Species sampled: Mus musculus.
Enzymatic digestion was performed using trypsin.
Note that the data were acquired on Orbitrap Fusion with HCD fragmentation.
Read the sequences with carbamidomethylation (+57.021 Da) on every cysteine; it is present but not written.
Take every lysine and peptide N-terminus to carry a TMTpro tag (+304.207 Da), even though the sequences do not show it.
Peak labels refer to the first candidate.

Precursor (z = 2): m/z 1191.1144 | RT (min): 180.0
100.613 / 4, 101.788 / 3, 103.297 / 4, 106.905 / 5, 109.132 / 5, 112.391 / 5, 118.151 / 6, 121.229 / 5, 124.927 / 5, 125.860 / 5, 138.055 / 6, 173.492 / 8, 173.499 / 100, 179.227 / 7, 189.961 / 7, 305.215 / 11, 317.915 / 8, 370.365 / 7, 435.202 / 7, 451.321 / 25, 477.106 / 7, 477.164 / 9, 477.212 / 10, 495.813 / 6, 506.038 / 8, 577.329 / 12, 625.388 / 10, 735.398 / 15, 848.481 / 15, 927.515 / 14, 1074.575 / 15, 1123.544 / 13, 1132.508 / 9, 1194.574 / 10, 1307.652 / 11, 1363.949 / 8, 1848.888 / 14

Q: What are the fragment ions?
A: 305.215 [cleaved tag], 451.321 [y1], 577.329 [b3], 625.388 [y3], 735.398 [b5], 848.481 [b6], 927.515 [y6], 1074.575 [y7], 1123.544 [b8], 1194.574 [b9], 1307.652 [b10]

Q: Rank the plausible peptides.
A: SGQSALCDALFSSQSSK
Confidence: 0.99